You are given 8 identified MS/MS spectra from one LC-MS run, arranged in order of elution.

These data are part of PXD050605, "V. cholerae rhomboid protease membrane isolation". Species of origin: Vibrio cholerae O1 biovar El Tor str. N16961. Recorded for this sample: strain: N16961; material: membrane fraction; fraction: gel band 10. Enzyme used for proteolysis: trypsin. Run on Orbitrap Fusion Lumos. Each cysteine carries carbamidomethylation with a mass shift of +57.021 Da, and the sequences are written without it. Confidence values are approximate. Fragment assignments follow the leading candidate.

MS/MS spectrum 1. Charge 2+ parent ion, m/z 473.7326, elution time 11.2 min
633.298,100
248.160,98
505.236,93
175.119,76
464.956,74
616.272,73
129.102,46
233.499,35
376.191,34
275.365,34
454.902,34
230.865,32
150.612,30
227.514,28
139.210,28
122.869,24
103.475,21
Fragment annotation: 175.119 [y1+ +R] | 376.191 [y3+ +SN] | 505.236 [y4+ +E] | 633.298 [y5+ +Q] | 616.272 [y5-NH3+]
Candidate: EALQESNR
Confidence: very high
Backbone bonds with an ion: 4 of 7 | Source protein: Methyl-accepting chemotaxis protein (VC_A1034, Q9KKR7) | Order taken from the database: E1-L3, S6-N7

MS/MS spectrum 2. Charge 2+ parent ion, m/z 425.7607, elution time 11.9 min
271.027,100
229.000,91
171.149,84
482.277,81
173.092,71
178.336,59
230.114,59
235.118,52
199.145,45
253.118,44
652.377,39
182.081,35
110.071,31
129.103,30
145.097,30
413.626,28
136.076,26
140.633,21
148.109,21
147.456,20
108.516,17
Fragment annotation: 482.277 [y4+] | 652.377 [y6+ +AV] | 199.145 [b2+ +VV] | 129.103 [y1-H2O+] | 171.149 [a2+] | 110.071 [imm(H)]
Candidate: VVAVPHTK
Confidence: high
Backbone bonds with an ion: 2 of 7 | Source protein: Inorganic pyrophosphatase (ppa, Q9KP34) | Order taken from the database: A3-V4, P5-K8

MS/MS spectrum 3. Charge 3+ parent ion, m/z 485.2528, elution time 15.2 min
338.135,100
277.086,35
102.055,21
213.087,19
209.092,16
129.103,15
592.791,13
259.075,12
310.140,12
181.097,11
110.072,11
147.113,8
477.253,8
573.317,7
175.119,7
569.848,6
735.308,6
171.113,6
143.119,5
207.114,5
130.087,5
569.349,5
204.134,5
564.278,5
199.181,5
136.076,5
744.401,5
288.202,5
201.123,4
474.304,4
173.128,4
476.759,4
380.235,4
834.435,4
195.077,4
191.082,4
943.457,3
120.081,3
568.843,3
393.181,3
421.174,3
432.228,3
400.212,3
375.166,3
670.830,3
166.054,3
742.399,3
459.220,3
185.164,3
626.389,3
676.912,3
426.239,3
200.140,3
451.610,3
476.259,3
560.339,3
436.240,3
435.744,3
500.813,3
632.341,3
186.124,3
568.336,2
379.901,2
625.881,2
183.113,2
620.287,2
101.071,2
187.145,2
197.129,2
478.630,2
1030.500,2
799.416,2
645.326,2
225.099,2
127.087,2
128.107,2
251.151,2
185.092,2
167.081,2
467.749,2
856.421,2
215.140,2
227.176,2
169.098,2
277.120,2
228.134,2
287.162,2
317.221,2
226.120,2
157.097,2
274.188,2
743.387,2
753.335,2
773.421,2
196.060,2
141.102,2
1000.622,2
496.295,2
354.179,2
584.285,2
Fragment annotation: 147.113 [y1+ +K] | 432.228 [y4+ +GPM] | 632.341 [y6+ +TV] | 856.421 [y8+ +SH] | 943.457 [y9+ +S] | 1030.500 [y10+ +S] | 564.278 [y11++ +P] | 592.791 [y12++ +G] | 670.830 [y14++ +GV] | 171.113 [b2+ +IG] | 129.103 [y1-H2O+] | 130.087 [y1-NH3+] | 584.285 [y12-NH3++] | 645.326 [b14-H2O++] | 143.119 [a2+] | 110.072 [imm(H)]
Candidate: IGVGPSSSHTVGPMK
Confidence: high
Backbone bonds with an ion: 10 of 14 | Source protein: L-serine dehydratase (VC_1300, Q9KSF6) | Order taken from the database: S8-H9, T10-V11, G12-M14

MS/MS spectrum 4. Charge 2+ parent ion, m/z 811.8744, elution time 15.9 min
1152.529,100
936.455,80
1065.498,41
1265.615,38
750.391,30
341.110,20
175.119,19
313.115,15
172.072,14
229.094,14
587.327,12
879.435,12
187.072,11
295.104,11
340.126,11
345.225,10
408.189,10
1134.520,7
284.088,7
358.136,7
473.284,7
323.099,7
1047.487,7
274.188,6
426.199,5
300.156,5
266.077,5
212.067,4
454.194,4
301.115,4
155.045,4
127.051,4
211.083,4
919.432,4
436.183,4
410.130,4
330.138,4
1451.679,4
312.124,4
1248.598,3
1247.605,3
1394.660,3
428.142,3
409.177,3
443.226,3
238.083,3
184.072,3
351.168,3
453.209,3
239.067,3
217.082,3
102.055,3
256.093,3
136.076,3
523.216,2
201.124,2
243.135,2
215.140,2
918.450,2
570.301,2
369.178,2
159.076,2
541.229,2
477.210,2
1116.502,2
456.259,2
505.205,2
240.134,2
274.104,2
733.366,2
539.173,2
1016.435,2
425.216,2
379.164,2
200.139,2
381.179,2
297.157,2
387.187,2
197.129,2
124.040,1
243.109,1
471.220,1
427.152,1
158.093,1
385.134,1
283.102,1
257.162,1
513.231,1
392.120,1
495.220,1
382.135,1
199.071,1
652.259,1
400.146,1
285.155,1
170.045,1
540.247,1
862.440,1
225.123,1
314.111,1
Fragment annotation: 175.119 [y1+ +R] | 274.188 [y2+ +V] | 345.225 [y3+ +A] | 473.284 [y4+ +Q] | 587.327 [y5+ +N] | 750.391 [y6+ +Y] | 879.435 [y7+ +E] | 936.455 [y8+ +G] | 1065.498 [y9+ +E] | 1152.529 [y10+ +S] | 1265.615 [y11+ +L] | 1394.660 [y12+ +E] | 1451.679 [y13+ +G] | 172.072 [b2+ +GN] | 229.094 [b3+ +G] | 358.136 [b4+ +E] | 471.220 [b5+ +L] | 158.093 [y1-NH3+] | 257.162 [y2-NH3+] | 456.259 [y4-NH3+] | 570.301 [y5-NH3+] | 733.366 [y6-NH3+] | 918.450 [y8-H2O+] | 919.432 [y8-NH3+] | 1047.487 [y9-H2O+] | 1134.520 [y10-H2O+] | 1247.605 [y11-H2O+] | 1248.598 [y11-NH3+] | 155.045 [b2-NH3+] | 211.083 [b3-H2O+] | 212.067 [b3-NH3+] | 340.126 [b4-H2O+] | 341.110 [b4-NH3+] | 453.209 [b5-H2O+] | 454.194 [b5-NH3+] | 540.247 [b6-H2O+] | 541.229 [b6-NH3+] | 443.226 [a5+] | 159.076 [int GE-CO] | 187.072 [int GE] | 199.071 [int SE-H2O] | 201.124 [int LS] | 215.140 [int EL-CO] | 217.082 [int SE] | 225.123 [int EL-H2O] | 243.109 [int NQ] | 243.135 [int EL] | 256.093 [int SEG-H2O] | 274.104 [int SEG] | 283.102 [int NGE-H2O] | 300.156 [int GEL] | 301.115 [int NGE] | 387.187 [int GELS] | 477.210 [int YNQA] | 102.055 [imm(E)] | 136.076 [imm(Y)]
Candidate: GNGELSEGEYNQAVR
Confidence: very high
Backbone bonds with an ion: 13 of 14 | Source protein: Ubiquinol--cytochrome c reductase, cytochrome c1 (VC_0575, Q9KUE6) | Order taken from the database: G1-N2

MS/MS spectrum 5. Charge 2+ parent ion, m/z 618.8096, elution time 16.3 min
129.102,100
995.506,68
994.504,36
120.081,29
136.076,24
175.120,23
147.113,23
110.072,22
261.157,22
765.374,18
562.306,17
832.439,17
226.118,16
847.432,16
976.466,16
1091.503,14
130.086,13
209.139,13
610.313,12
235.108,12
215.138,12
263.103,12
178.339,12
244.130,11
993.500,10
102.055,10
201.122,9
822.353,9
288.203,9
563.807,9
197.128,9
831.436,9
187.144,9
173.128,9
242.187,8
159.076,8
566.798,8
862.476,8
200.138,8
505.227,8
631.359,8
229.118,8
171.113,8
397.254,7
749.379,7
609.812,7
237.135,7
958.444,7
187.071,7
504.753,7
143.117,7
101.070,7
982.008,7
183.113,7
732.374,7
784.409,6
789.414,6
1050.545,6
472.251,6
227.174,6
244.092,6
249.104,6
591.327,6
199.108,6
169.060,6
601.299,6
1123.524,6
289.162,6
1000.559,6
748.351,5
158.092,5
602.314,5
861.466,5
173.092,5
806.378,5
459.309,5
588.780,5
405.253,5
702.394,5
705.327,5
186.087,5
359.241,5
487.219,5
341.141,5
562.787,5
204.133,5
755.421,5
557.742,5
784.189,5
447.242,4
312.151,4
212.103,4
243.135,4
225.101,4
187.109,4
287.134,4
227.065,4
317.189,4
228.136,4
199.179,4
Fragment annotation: 147.113 [y1+ +K] | 261.157 [y2+ +N] | 505.227 [y4+ +ED] | 765.374 [y6+ +FI] | 447.242 [y7++ +K] | 504.753 [y8++ +D] | 1123.524 [y9+ +D] | 229.118 [b2+ +LD] | 976.466 [b8+] | 129.102 [y1-H2O+] | 130.086 [y1-NH3+] | 244.130 [y2-NH3+] | 487.219 [y4-H2O+] | 748.351 [y6-NH3+] | 601.299 [b5-H2O+] | 958.444 [b8-H2O+] | 201.122 [a2+] | 609.812 [precursor-H2O++] | 102.055 [imm(E)] | 120.081 [imm(F)]
Candidate: LDDKFIEDNK
Confidence: very high
Backbone bonds with an ion: 7 of 9 | Source protein: Cytochrome d ubiquinol oxidase, subunit II (VC_1843, Q9KR04) | Order taken from the database: F5-I6, E7-D8

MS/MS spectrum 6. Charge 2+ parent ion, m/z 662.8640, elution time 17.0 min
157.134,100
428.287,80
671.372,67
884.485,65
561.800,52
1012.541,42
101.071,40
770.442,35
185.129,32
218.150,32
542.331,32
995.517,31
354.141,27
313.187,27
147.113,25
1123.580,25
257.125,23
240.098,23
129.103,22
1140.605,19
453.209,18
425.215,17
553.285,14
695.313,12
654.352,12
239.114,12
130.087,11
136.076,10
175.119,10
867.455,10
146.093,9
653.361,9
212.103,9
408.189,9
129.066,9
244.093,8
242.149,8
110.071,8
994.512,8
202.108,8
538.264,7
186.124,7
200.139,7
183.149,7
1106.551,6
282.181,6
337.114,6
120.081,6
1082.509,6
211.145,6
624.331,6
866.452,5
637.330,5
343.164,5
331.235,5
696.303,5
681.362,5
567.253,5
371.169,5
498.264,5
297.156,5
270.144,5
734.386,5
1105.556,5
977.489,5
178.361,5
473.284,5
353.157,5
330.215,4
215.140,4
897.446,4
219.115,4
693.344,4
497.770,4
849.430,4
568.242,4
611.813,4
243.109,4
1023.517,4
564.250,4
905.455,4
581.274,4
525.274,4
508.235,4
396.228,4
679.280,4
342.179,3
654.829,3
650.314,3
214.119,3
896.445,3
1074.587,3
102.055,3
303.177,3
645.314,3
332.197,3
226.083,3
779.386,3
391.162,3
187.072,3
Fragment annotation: 147.113 [y1+ +K] | 218.150 [y2+ +A] | 331.235 [y3+ +L] | 428.287 [y4+ +P] | 542.331 [y5+ +N] | 671.372 [y6+ +E] | 770.442 [y7+ +V] | 884.485 [y8+ +N] | 1012.541 [y9+ +Q] | 1140.605 [y10+ +Q] | 185.129 [b2+ +AI] | 313.187 [b3+ +Q] | 654.352 [b6+ +QNV] | 897.446 [b8+ +EN] | 129.103 [y1-H2O+] | 130.087 [y1-NH3+] | 200.139 [y2-H2O+] | 653.361 [y6-H2O+] | 867.455 [y8-NH3+] | 995.517 [y9-NH3+] | 497.770 [y9-H2O++] | 498.264 [y9-NH3++] | 1123.580 [y10-NH3+] | 561.800 [y10-H2O++] | 538.264 [b5-NH3+] | 637.330 [b6-NH3+] | 157.134 [a2+] | 183.149 [int PL-CO] | 186.124 [int NV-CO] | 211.145 [int PL] | 212.103 [int NP] | 214.119 [int NV] | 226.083 [int EN-H2O] | 242.149 [int IQ] | 243.109 [int QN] | 244.093 [int EN] | 257.125 [int QQ] | 282.181 [int PLA] | 342.179 [int QNV] | 343.164 [int NVE] | 371.169 [int QQN] | 101.071 [imm(Q)] | 102.055 [imm(E)]
Candidate: AIQQNVENPLAK
Confidence: very high
Backbone bonds with an ion: 10 of 11 | Source protein: Chaperone protein ClpB (clpB, Q9KU18) | Order taken from the database: A1-I2

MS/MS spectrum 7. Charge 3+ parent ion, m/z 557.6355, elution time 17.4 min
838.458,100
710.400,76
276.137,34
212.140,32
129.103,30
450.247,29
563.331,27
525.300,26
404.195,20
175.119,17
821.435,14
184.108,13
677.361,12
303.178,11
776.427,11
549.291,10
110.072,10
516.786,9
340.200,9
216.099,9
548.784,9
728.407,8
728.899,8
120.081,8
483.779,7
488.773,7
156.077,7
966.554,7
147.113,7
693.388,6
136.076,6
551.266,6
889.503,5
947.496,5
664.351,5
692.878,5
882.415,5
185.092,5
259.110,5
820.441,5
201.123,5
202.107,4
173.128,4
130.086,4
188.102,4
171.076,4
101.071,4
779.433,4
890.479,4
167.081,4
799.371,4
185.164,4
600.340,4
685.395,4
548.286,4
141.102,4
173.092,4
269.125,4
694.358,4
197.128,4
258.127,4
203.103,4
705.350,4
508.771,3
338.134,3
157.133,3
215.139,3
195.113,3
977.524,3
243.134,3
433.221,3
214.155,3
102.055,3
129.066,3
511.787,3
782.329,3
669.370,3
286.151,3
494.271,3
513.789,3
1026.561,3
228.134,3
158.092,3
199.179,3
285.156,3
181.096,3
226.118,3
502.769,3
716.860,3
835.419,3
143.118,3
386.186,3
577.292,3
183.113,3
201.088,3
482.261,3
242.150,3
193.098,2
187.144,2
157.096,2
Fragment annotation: 175.119 [y1+ +R] | 549.291 [y5+] | 677.361 [y7+ +GA] | 776.427 [y8+ +V] | 889.503 [y9+ +L] | 1026.561 [y10+ +H] | 513.789 [y10++] | 692.878 [y14++] | 728.407 [y15++ +A] | 216.099 [b2+ +NT] | 158.092 [y1-NH3+] | 269.125 [b3-H2O+] | 977.524 [b10-NH3+] | 488.773 [b10-H2O++] | 188.102 [a2+] | 110.072 [imm(H)]
Candidate: NTASVATHLVGASSVTR
Confidence: high
Backbone bonds with an ion: 8 of 16 | Source protein: Galactosyl-transferase, putative (VC_0263, Q9KV93) | Order taken from the database: N1-T2, S4-T7, G11-A12, S13-T16
Looks chimeric with: M[Oxidation]KQFIFGAR/2 at m/z 557.30, with 276.137 [b2+] | 303.178 [y3+] | 404.195 [b3+] | 450.247 [y4+] | 551.266 [b4+] | 563.331 [y5+] | 664.351 [b5+] | 710.400 [y6+] | 838.458 [y7+] | 966.554 [y8+]

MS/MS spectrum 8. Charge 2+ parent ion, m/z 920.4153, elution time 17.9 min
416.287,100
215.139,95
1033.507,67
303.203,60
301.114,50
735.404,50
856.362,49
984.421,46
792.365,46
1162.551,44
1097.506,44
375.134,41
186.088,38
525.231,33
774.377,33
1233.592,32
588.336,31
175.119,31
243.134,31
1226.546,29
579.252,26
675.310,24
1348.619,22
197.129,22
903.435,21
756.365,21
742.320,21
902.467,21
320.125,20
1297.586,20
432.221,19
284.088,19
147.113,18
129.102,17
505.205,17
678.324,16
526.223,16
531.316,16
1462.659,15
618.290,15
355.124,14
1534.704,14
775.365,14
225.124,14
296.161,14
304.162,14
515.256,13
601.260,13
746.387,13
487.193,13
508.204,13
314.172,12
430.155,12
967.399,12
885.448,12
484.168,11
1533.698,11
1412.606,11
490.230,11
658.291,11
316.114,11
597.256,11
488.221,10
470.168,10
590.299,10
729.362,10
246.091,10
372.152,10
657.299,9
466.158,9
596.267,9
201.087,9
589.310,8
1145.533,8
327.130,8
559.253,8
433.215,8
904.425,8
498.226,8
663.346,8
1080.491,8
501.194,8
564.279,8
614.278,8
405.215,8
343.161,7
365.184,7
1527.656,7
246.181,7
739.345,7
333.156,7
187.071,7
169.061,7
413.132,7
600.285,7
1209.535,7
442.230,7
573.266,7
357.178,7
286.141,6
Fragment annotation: 175.119 [y1+ +R] | 304.162 [y2+ +E] | 432.221 [y3+ +Q] | 579.252 [y4+ +M[Oxidation]] | 742.320 [y5+ +Y] | 856.362 [y6+ +N] | 984.421 [y7+ +Q] | 1097.506 [y8+ +L] | 1226.546 [y9+ +E] | 1297.586 [y10+ +A] | 1412.606 [y11+ +D] | 243.134 [b2+ +EI] | 314.172 [b3+ +A] | 614.278 [b6+ +NDA] | 515.256 [y4-CH4SO+] | 678.324 [y5-CH4SO+] | 792.365 [y6-CH4SO+] | 967.399 [y7-NH3+] | 1033.507 [y8-CH4SO+] | 1162.551 [y9-CH4SO+] | 1233.592 [y10-CH4SO+] | 1348.619 [y11-CH4SO+] | 1462.659 [y12-CH4SO+] | 1533.698 [y13-CH4SO+] | 225.124 [b2-H2O+] | 296.161 [b3-H2O+] | 525.231 [b5-H2O+] | 596.267 [b6-H2O+] | 597.256 [b6-NH3+] | 1080.491 [b10-H2O+] | 215.139 [a2+] | 301.114 [int AND] | 316.114 [int DAE] | 372.152 [int ANDA] | 430.155 [int NDAE] | 442.230 [int AELQ] | 1534.704 [y13-CH4SO+ iso1]
Candidate: EIANDAELQNYM[Oxidation]QER
Confidence: very high
Backbone bonds with an ion: 13 of 14 | Source protein: Lipoprotein, putative (VC_2298, Q9KPR8) | Order taken from the database: E1-I2